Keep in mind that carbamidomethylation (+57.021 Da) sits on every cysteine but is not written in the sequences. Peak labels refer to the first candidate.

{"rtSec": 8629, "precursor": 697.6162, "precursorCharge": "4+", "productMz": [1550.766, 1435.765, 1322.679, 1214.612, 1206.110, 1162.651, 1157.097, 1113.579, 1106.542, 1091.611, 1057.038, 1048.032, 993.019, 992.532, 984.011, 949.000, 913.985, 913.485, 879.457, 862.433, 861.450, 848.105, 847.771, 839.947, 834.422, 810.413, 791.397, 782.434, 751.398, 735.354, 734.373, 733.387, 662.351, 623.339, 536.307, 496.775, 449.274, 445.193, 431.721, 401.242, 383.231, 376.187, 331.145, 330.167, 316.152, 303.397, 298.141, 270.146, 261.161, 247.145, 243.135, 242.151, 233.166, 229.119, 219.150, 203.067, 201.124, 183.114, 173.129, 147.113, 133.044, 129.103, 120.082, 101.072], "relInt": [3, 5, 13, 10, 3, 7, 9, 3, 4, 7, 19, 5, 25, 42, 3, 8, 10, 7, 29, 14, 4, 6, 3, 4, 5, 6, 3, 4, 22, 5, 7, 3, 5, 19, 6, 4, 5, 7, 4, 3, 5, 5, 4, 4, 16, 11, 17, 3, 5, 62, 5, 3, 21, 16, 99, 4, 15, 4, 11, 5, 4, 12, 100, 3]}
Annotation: 120.082 immonium F; 219.150 a2; 247.145 b2; 879.457 y8; 751.398 y7; 233.166 int(FI-CO); 1057.038 y19 2+; 623.339 y6; 298.141 int(IDS-H2O); 229.119 int(ID); 316.152 int(IDS); 201.124 int(SL); 862.433 y8-NH3; 1322.679 y12; 129.103 y1-H2O; 173.129 int(SL-CO); 913.985 y16 2+ isotope; 1214.612 y22 2+; 1157.097 y21 2+; 949.000 y17 2+; 1091.611 y10; 734.373 y7-NH3; 1162.651 y11; 445.193 int(DSLE); 913.485 y16 2+; 536.307 y5; 848.105 y23 3+ isotope; 261.161 int(FI); 147.113 y1; 1435.765 y13; 449.274 y4; 376.187 int(FID); 243.135 int(LE); 1048.032 y19-H2O 2+; 331.145 int(CAV); 496.775 y9 2+; 861.450 y8-H2O; 203.067 int(DS); 782.434 y14 2+; 839.947 y15 2+; 431.721 y8-NH3 2+; 330.167 int(SLE); 133.044 immonium C(cam); 183.114 int(SL-H2O); 733.387 b13 2+; 847.771 y23 3+; 1113.579 y20 2+; 242.151 int(IQ); 984.011 y18-NH3 2+; 101.072 immonium Q
Peptide call: VFIDSLESAFDKICAVIQQSSSSKK, 0.99
Modified residues: only the fixed ones; Chemical formula: C122H199N31O41S; Precursor error: +7.0 ppm; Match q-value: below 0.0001; From protein: SD01848p (CPT2, Q8MQY1); Organism: Drosophila melanogaster; Observed mass: 2786.436 Da

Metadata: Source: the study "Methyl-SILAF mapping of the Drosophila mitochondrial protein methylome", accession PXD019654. The sample was prepared from Drosophila melanogaster. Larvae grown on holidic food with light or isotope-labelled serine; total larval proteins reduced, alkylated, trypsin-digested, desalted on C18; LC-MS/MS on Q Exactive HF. Digestion of the proteins employed trypsin. Fragment ions were generated by HCD.